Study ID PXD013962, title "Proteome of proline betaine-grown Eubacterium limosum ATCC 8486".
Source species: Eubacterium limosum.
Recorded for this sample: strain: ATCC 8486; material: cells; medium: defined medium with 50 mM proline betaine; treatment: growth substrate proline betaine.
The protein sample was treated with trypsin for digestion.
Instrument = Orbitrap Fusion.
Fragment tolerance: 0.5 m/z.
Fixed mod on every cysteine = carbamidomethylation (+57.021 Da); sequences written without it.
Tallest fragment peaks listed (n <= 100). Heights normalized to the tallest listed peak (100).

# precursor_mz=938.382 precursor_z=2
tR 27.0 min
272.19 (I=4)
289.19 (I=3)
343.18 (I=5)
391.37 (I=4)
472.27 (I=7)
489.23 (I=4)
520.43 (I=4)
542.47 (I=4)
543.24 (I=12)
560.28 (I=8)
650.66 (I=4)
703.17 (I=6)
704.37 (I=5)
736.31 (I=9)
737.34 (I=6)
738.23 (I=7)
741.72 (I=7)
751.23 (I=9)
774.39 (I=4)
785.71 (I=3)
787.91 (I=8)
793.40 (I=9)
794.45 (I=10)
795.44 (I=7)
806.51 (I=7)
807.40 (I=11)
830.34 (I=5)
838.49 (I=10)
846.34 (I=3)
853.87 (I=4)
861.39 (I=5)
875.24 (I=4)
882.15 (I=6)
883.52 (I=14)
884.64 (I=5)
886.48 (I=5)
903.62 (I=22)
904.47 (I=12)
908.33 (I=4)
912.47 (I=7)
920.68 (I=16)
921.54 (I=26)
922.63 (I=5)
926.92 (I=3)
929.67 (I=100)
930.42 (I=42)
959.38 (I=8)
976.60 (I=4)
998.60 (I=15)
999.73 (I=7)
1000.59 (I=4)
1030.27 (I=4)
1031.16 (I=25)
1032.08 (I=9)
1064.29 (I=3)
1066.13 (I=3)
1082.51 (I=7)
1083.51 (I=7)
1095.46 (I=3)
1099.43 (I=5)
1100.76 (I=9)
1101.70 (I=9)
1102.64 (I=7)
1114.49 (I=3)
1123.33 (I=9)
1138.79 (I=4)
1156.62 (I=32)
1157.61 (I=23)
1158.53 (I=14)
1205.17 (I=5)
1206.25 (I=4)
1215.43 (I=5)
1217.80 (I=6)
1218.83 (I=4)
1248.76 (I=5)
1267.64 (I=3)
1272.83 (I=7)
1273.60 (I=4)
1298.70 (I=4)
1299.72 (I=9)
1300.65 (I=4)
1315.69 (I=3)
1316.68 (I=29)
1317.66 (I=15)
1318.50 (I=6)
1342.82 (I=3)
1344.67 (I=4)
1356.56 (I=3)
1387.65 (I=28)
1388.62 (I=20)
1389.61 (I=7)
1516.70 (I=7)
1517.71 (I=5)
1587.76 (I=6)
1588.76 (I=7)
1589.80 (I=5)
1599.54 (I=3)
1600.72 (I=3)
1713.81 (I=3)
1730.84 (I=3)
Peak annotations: 391.37 = y3 +MIK, 520.43 = y4 +E, 736.31 = y6 +SE, 883.52 = y7 +F, 998.60 = y8 +D, 1156.62 = y10 +GT, 1316.68 = y11 +C, 1387.65 = y12 +A, 1516.70 = y13 +E, 1587.76 = y14 +A, 794.45 = y14^2, 289.19 = b2 +QC, 489.23 = b4 +AE, 560.28 = b5 +A, 1356.56 = b12, 1082.51 = y9-NH3, 1298.70 = y11-H2O, 1730.84 = y15-NH3, 272.19 = b2-NH3, 343.18 = b3-NH3, 472.27 = b4-NH3, 543.24 = b5-NH3, 861.39 = b8-NH3, 1599.54 = b14-NH3, 929.67 = parent-H2O^2, 884.64 = y7+i, 999.73 = y8+i, 1157.61 = y10+i, 1317.66 = y11+i, 1388.62 = y12+i, 1517.71 = y13+i, 1600.72 = b14-NH3+i
Possible sequences:
* QCAEACGTDFSEEMIK, probability 99%
Mods: only the fixed ones
Monoisotopic mass: 1874.7485 Da
Backbone bonds with an ion: 10 of 15
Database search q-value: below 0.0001
From protein: SAM-dependent methyltransferase (B2M23_03745, A0AAC9W2A0)
Residues: 76-91
Species: Eubacterium limosum
Order taken from the database: Q1-C2, G7-T8, S11-E12, M14-K16